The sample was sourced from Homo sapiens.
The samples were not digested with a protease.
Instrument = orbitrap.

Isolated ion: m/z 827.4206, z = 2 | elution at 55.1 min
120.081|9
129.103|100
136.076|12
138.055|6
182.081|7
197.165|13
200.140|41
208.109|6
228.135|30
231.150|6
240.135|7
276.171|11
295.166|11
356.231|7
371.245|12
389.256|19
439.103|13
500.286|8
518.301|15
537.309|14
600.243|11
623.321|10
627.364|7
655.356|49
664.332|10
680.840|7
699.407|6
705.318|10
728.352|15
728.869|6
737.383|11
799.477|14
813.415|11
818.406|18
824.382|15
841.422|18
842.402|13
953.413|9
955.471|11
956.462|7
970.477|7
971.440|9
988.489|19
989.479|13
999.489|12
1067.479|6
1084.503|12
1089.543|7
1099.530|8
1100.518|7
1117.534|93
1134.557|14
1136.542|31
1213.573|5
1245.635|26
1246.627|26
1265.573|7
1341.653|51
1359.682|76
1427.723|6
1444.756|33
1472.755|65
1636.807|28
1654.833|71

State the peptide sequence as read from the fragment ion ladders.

Precursor neutral mass is 1652.827 Da (m/z 827.4206, charge state 2+).

y series read C-terminus first; origin at water plus a proton (19.018):
y1 182.081: +163.063 = Y
y2 295.166: +113.085 = L/I
y4 537.309: +242.143 = a gap, perhaps E + L/I, or K + N
y6 813.415: +276.106 = a gap, perhaps E + F
y? 999.489: +186.074 = a gap, perhaps W, or A + D, or E + G
y? 1136.542: +137.053 = H
y? 1265.573: +129.031 = E
Interval from the last y ion to the full peptide (MH+): 388.26 = a gap (residues unknown)

b-ion ladder, read starting at the N-terminus, from a single proton (1.007):
b2 276.171: +275.164 = a gap, perhaps F + K
b3 389.256: +113.085 = L/I
b4 518.301: +129.045 = E
b5 655.356: +137.055 = H
b? 841.422: +186.066 = a gap, perhaps W, or A + D, or E + G
b? 988.489: +147.067 = F
b? 1117.534: +129.045 = E
b? 1245.635: +128.101 = K
b? 1359.682: +114.047 = N
b? 1472.755: +113.073 = L/I
Step from the last b ion to MH+ less water: 163.07 = Y

Together the steps give [275.164 Da]LEH[186.066 Da]FEKNLY, with each open stretch written as its mass. Each L may be isoleucine.

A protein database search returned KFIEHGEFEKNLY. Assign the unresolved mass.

Gap 275.164 -> KF (275.163)
Gap 186.066 -> GE (186.064)
Calculated mass 1652.820 Da; observed 1652.827 Da.

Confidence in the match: confident, 99%
Ions assigned: {"Imm-F": 120.081, "Imm-Y": 136.076, "y1": 182.081, "internal-NL-CO": 200.140, "internal-NL": 228.135, "b2": 276.171, "y2": 295.166, "internal-KNL": 356.231, "b3-H2O": 371.245, "b3": 389.256, "b4-H2O": 500.286, "b4": 518.301, "y4": 537.309, "b10++": 623.321, "a5": 627.364, "b5": 655.356, "y11-H2O++": 680.840, "y6": 813.415, "prec-H2O++": 818.406, "b7": 841.422, "b8-H2O": 970.477, "b8": 988.489, "y8": 999.489, "a9": 1089.543, "b9-H2O": 1099.530, "b9-NH3": 1100.518, "b9": 1117.534, "y9": 1136.542, "b10": 1245.635, "y10": 1265.573, "b11-H2O": 1341.653, "b11": 1359.682, "a12": 1444.756, "b12": 1472.755}